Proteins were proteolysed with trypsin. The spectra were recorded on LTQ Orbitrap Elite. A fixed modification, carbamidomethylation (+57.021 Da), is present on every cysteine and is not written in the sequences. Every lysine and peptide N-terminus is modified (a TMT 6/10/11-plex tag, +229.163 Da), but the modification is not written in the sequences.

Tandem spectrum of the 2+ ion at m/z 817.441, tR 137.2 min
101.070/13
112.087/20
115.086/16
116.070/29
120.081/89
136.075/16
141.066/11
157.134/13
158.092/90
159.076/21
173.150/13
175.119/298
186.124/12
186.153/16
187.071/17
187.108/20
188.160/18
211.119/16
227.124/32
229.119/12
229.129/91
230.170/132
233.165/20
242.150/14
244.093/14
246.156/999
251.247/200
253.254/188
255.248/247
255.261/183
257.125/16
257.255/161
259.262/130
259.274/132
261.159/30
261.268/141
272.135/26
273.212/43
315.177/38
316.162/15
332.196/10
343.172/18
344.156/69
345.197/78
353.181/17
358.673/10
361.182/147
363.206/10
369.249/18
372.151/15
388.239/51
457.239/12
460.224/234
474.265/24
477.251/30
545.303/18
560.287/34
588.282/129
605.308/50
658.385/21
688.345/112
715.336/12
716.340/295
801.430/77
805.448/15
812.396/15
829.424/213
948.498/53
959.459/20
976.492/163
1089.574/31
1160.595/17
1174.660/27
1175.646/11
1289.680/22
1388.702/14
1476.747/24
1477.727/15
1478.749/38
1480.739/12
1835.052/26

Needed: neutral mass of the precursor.
1632.867 Da. Working: subtract the proton mass 1.00728 from the m/z, then multiply by 2.

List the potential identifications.
DDIIDDKADR
Confidence: 0.90
Alternatives: DDIIDDKDAR, probability 0.05
Two adjacent residues could be the other way round.

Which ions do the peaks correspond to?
[(175.119, "y1"), (361.182, "y3"), (948.498, "y6"), (1174.660, "y8"), (1289.680, "y9"), (345.197, "b1"), (460.224, "b2"), (158.092, "y1-NH3"), (272.135, "y2-H2O"), (343.172, "y3-H2O"), (344.156, "y3-NH3"), (112.087, "immonium R-NH3"), (230.170, "whole tag")]

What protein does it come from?
Roc domain-containing protein (MGAL_10B066360, A0A8B6C1E1), residues 173 to 182.

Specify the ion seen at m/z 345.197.
The ion b1 gives the peak at m/z 345.197; it corresponds to the first residue (D), charge 1+.